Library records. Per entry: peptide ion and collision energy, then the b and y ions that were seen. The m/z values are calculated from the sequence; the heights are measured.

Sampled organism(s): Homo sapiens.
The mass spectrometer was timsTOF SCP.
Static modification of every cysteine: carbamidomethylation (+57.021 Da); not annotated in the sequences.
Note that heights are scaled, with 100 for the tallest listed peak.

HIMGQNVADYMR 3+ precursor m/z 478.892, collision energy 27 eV
251.150|61% (b2)
382.191|74% (b3)
390.695|79% (b7++)
439.212|44% (b4)
469.223|94% (y3)
567.271|94% (b5)
584.250|100% (y4)
655.287|94% (y5)
681.314|74% (b6)
754.355|66% (y6)
780.382|43% (b7)
1053.478|40% (y9)

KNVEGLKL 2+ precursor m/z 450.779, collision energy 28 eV
260.197|78% (y2)
342.214|100% (b3)
430.302|69% (y4)
471.256|72% (b4)
528.278|22% (b5)
559.345|52% (y5)
641.362|66% (b6)
658.413|94% (y6)
772.456|16% (y7)

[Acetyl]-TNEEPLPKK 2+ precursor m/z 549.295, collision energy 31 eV
275.208|75% (y2)
372.261|81% (y3)
387.151|100% (b3)
485.345|62% (y4)
516.194|46% (b4)
582.397|61% (y5)
613.246|52% (b5)
711.440|84% (y6)
840.483|64% (y7)
954.525|44% (y8)

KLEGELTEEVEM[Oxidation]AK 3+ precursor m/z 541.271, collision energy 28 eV
386.216|100% (b7++)
494.228|67% (y4)
557.293|69% (b5)
593.296|53% (y5)
597.782|94% (y10++)
670.377|54% (b6)
722.339|16% (y6)
738.350|82% (b13++)
771.425|59% (b7)
851.382|67% (y7)
900.467|97% (b8)
952.429|35% (y8)

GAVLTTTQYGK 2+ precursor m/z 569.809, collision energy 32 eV
228.134|100% (b3)
367.198|68% (y3)
442.266|45% (b5)
495.256|40% (y4)
543.314|73% (b6)
596.304|82% (y5)
697.352|73% (y6)
798.399|64% (y7)
911.483|74% (y8)
935.483|67% (b9)
1010.552|51% (y9)

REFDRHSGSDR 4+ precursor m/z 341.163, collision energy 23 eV
286.151|42% (b2)
290.146|47% (y2)
352.677|93% (b5++)
377.178|68% (y3)
407.699|23% (y7++)
421.207|67% (b6++)
433.219|34% (b3)
434.199|31% (y4)
493.234|78% (b8++)
521.231|38% (y5)
538.747|62% (y9++)
548.246|54% (b4)
603.268|12% (y10++)
658.290|55% (y6)
704.347|100% (b5)

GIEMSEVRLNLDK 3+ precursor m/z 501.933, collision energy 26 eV
300.155|21% (b3)
493.785|55% (y8++)
537.301|29% (y9++)
602.821|56% (y10++)
667.343|100% (y11++)
758.452|29% (y6)
986.563|16% (y8)

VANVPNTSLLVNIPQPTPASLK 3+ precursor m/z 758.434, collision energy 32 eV
285.156|66% (b3)
384.224|74% (b4)
469.769|81% (y9++)
515.319|71% (y5)
632.867|85% (y12++)
696.367|23% (b7)
713.419|100% (y7)
841.478|19% (y8)
896.484|38% (b9)
938.531|40% (y9)
945.538|98% (y18++)
1051.615|19% (y10)
1222.679|58% (b12)

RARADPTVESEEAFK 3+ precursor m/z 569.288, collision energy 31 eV
285.659|58% (b5++)
294.181|47% (y2)
434.243|31% (b8++)
469.727|54% (y8++)
570.311|75% (b5)
606.802|77% (b11++)
623.304|40% (y5)
671.323|53% (b12++)
706.842|100% (b13++)
780.376|64% (b14++)
839.378|25% (y7)
1039.494|30% (y9)
1136.547|14% (y10)

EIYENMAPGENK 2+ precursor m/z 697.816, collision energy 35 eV
261.156|61% (y2)
390.198|20% (y3)
406.197|40% (b3)
447.220|48% (y4)
535.240|11% (b4)
544.273|100% (y5)
615.310|42% (y6)
649.283|58% (b5)
746.350|46% (y7)
780.323|33% (b6)
851.360|25% (b7)
860.393|45% (y8)
989.436|35% (y9)
1152.499|27% (y10)

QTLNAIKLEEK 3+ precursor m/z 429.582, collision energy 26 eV
276.155|41% (y2)
323.692|90% (y5++)
343.198|65% (b3)
380.234|35% (y6++)
385.232|37% (b7++)
405.198|66% (y3)
415.753|72% (y7++)
457.241|41% (b4)
472.774|78% (y8++)
506.295|59% (b9++)
518.282|51% (y4)
528.278|58% (b5)
529.316|42% (y9++)
570.817|45% (b10++)
579.840|54% (y10++)
641.362|31% (b6)
646.377|100% (y5)
759.461|60% (y6)
769.457|35% (b7)
830.498|41% (y7)
882.541|68% (b8)
944.541|46% (y8)
1057.625|76% (y9)

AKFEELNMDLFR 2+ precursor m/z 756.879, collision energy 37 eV
322.187|25% (y2)
347.208|63% (b3)
435.271|81% (y3)
476.250|67% (b4)
550.298|43% (y4)
605.293|35% (b5)
681.339|100% (y5)
718.377|36% (b6)
795.382|93% (y6)
832.420|15% (b7)
908.466|64% (y7)
963.460|8% (b8)
1037.508|50% (y8)
1078.487|39% (b9)
1166.551|35% (y9)
1191.571|13% (b10)
1313.620|23% (y10)
1441.714|14% (y11)